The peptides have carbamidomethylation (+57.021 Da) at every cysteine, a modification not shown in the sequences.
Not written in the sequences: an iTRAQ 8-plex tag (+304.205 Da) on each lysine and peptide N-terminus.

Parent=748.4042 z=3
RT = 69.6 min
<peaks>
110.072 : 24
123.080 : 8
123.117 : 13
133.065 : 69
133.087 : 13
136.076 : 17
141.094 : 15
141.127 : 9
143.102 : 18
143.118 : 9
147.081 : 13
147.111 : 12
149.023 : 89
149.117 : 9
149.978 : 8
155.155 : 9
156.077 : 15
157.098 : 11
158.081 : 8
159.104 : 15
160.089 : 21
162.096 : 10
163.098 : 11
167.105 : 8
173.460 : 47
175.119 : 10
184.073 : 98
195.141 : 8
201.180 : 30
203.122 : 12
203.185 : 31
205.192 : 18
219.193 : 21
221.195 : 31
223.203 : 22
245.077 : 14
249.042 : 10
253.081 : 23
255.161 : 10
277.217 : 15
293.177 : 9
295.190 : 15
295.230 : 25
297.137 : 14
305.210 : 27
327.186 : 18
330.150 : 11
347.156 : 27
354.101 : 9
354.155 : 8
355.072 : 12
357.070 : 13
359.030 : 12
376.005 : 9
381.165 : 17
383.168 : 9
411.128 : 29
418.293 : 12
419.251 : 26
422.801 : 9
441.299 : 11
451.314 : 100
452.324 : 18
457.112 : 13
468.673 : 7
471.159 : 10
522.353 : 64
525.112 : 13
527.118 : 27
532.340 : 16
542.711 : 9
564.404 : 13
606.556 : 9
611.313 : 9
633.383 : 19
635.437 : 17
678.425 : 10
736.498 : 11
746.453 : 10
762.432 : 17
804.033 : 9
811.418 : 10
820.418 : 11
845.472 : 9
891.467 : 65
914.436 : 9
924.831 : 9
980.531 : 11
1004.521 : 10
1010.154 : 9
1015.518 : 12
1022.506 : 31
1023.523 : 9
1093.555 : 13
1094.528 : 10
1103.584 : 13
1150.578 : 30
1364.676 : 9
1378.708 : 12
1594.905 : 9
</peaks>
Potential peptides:
  NLTEEMAGLDETIAK | 99%
Matched intensity: 25% | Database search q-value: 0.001 | Measured neutral mass: 2242.191 Da | Order not fixed by the main ion series: L9-D10
Assigned peaks: 451.314 is y_1 | 522.353 is y_2 | 635.437 is y_3 | 736.498 is y_4 | 419.251 is b_1 | 532.340 is b_2 | 633.383 is b_3 | 762.432 is b_4 | 891.467 is b_5 | 1022.506 is b_6 | 1093.555 is b_7 | 1150.578 is b_8 | 1378.708 is b_10 | 1004.521 is b_6-18 | 305.210 is cleaved tag

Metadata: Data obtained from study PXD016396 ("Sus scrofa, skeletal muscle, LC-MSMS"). Sample: Sus scrofa domesticus. Sample conditions: run type: fraction series; strain: Duroc x Landrace x Large White crossbred; material: longissimus dorsi skeletal muscle; multiplexed diets: control (1.31% lysine), lysine deficiency (0.83% lysine), lysine rescue, pooled reference; fraction: 8. Enzymatic digestion was performed using trypsin. Instrument and fragmentation method: Orbitrap Fusion, HCD.